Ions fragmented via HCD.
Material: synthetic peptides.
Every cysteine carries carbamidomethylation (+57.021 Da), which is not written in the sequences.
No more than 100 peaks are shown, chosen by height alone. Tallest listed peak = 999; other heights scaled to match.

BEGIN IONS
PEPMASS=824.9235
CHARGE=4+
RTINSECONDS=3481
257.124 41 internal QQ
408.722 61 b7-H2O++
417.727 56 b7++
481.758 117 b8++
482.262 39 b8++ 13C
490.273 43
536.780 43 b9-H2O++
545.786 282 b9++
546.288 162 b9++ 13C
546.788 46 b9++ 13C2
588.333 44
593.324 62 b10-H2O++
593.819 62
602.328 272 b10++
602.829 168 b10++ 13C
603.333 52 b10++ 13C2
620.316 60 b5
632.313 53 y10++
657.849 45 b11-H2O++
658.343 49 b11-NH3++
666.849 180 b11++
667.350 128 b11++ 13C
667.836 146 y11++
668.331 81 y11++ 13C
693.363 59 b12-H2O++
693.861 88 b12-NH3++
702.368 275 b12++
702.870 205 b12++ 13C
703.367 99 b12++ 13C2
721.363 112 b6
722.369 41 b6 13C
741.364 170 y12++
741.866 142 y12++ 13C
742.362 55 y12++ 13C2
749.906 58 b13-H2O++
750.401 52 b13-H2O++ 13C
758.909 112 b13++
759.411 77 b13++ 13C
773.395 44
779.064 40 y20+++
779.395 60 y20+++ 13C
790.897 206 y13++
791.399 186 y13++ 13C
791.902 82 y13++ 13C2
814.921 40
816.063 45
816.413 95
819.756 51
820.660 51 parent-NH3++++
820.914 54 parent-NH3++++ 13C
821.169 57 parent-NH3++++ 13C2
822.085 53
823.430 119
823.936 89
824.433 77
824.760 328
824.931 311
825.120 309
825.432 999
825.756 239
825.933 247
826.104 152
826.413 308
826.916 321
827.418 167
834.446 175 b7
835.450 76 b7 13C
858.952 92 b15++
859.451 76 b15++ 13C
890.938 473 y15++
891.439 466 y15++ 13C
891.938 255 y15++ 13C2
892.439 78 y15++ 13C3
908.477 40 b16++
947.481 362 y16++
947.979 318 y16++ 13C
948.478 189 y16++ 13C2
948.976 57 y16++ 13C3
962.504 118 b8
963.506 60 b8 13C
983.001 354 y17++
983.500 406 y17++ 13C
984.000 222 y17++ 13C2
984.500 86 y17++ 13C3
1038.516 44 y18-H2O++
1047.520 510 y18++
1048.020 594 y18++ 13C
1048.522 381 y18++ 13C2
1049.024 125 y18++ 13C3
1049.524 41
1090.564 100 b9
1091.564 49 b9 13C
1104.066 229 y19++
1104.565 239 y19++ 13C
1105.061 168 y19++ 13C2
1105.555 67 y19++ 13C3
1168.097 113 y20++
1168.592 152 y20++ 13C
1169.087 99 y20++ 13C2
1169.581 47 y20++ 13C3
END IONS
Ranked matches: {"NRTTFTLQQLEALEAVFAQTHYPDVFTR": 0.99}
Modifications: none
Theoretical neutral mass: 3295.6626 Da
Matched intensity: 73%
Measured neutral mass: 3295.665 Da
Stretches of unproven order: N1-F5, E14-A15, Q19-R28